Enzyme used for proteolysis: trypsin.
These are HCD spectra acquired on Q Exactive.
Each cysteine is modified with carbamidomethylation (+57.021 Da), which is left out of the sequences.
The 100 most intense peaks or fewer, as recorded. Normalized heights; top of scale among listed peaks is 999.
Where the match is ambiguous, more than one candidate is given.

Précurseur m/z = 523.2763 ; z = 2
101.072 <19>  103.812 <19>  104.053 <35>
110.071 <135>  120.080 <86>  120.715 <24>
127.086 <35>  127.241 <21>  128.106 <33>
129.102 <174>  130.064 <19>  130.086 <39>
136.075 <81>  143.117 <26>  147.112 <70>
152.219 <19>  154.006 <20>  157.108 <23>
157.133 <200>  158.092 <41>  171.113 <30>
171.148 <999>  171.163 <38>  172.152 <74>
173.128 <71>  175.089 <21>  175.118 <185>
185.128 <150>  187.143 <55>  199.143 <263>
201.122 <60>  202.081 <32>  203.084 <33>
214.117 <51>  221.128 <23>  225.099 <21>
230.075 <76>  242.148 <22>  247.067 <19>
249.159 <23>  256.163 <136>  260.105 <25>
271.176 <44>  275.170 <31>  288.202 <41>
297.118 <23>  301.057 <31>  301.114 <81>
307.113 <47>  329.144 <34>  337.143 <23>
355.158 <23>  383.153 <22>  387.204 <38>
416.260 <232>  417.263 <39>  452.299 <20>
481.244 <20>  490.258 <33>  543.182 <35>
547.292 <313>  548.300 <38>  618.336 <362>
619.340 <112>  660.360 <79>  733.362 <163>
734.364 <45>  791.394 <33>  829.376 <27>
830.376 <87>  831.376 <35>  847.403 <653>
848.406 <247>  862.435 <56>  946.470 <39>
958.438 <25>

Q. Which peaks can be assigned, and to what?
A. a2 at 171.148 | y8 at 847.403 | y6 at 618.336 | y5 at 547.292 | b2 at 199.143 | y8 isotope at 848.406 | y4 at 416.260 | int AL-CO at 157.133 | y1 at 175.118 | y7 at 733.362 | int AL at 185.128 | y6 isotope at 619.340 | y8-NH3 at 830.376 | int NDA at 301.114 | int ND at 230.075 | a2 isotope at 172.152 | int VN at 214.117 | y7 isotope at 734.364 | y2-NH3 at 271.176 | y1-NH3 at 158.092 | y2 at 288.202 | y9 at 946.470 | y4 isotope at 417.263 | y5 isotope at 548.300 | y8-NH3 isotope at 831.376 | M immonium at 104.053 | int VND at 329.144 | int AM at 203.084 | int ND-CO at 202.081 | int AMG at 260.105 | y1-H2O at 157.108 | int GAL at 242.148 | int AM-CO at 175.089 | b5-H2O at 481.244

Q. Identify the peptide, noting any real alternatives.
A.
1. VVNDAMGALR (very high, 99%)